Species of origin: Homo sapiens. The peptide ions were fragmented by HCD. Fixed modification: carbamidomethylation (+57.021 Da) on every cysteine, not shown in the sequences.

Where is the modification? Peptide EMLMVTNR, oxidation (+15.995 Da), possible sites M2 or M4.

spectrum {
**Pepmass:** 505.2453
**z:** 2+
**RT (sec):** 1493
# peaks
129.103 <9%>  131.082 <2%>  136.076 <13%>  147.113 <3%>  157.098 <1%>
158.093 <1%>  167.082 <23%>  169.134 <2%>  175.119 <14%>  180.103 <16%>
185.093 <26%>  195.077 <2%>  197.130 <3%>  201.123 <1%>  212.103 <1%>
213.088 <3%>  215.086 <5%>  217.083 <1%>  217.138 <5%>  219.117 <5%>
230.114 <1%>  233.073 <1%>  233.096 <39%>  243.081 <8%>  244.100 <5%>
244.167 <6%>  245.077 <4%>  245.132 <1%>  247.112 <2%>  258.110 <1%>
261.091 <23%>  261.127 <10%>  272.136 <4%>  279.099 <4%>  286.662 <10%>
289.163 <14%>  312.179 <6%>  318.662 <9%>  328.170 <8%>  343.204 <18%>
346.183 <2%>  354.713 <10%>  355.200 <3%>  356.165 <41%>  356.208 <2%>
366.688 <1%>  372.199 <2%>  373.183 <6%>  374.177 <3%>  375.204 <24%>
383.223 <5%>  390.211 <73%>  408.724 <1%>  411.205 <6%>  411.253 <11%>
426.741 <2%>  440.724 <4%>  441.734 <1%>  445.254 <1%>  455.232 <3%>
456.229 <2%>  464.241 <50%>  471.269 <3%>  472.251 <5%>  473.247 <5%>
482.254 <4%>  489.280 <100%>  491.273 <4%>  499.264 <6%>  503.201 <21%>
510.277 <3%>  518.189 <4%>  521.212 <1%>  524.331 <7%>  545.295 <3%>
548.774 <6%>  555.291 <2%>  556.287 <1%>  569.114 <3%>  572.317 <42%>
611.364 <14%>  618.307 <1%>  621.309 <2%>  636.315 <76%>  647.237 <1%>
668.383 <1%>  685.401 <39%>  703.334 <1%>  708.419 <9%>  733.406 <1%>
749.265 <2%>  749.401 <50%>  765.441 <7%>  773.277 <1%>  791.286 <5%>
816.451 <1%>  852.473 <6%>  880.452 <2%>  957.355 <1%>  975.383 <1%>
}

The ion evidence from y_6^2+ at 375.204, y_5 at 636.315 and y_6 at 749.401 matches a modified M4 and not a modification on M2. It sits on M4: EMLM[Oxidation]VTNR.

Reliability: 99%
Assignments: y_1-NH3 158.093, y_1 175.119, int(VT) 201.123, int(ML-CO) 217.138, int(M[Oxidation]V-CO) 219.117, a_2 233.096, b_2-H2O 243.081, int(ML) 245.132, int(M[Oxidation]V) 247.112, b_2 261.091, int(LM[Oxidation]) 261.127, y_2-NH3 272.136, y_5-CH4SO^2+ 286.662, y_2 289.163, y_5^2+ 318.662, y_6-CH4SO^2+ 343.204, a_3 346.183, b_3-H2O 356.165, y_6-NH3^2+ 366.688, y_3-H2O 372.199, y_3-NH3 373.183, b_3 374.177, y_6^2+ 375.204, y_3 390.211, y_7-CH4SO^2+ 408.724, y_7^2+ 440.724, y_4-H2O 471.269, y_4-NH3 472.251, parent-CH4SO^2+ 473.247, y_4 489.280, b_4-H2O 503.201, b_4 521.212, y_5-CH4SO 572.317, y_5-H2O 618.307, y_5 636.315, y_6-CH4SO 685.401, y_6 749.401